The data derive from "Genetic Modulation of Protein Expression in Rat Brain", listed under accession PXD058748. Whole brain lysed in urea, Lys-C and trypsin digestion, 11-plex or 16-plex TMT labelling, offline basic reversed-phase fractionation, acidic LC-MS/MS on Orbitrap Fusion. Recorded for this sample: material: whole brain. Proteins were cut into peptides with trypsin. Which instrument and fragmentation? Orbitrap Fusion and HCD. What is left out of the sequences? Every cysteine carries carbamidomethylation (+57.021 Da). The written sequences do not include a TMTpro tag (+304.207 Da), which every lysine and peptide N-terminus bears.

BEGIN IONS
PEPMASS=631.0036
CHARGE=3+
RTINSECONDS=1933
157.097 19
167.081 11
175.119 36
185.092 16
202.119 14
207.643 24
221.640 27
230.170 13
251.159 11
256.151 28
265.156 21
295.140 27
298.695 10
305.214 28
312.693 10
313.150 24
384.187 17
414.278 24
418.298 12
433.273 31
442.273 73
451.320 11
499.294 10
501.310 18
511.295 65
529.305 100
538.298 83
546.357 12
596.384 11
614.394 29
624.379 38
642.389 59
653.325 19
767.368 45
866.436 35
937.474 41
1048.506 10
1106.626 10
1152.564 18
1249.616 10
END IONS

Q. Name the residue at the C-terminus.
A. Arginine, R.

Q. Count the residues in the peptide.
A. A total of 14 residues.

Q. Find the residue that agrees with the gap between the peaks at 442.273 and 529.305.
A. Gap: 87.032 | Match: serine (S) | Residue mass: 87.032

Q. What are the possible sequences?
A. HSLPSQAVNDSYLR
Confidence: high

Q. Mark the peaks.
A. 157.097 (internal-PS-CO), 167.081 (internal-PS-H2O), 175.119 (y1), 185.092 (internal-PS), 221.640 (b1^2+), 256.151 (b2-H2O^2+), 265.156 (b2^2+), 295.140 (internal-PSQ-H2O), 305.214 (intact tag), 312.693 (b3-H2O^2+), 313.150 (internal-PSQ), 384.187 (y6^2+), 414.278 (a1), 442.273 (b1), 501.310 (a2), 511.295 (b2-H2O), 529.305 (b2), 538.298 (y4), 614.394 (a3), 624.379 (b3-H2O), 642.389 (b3), 653.325 (y5), 767.368 (y6), 866.436 (y7), 937.474 (y8), 1048.506 (y9-NH3), 1106.626 (b8-H2O), 1152.564 (y10), 1249.616 (y11)

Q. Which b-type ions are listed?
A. b1, b2 and b3.

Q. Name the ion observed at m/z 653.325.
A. That peak, m/z 653.325, is y5: the last 5 residues (DSYLR), charge 1+.

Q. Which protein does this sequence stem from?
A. Glutamate receptor ionotropic, NMDA 2A (Grin2a, Q00959), residues 1389 to 1402.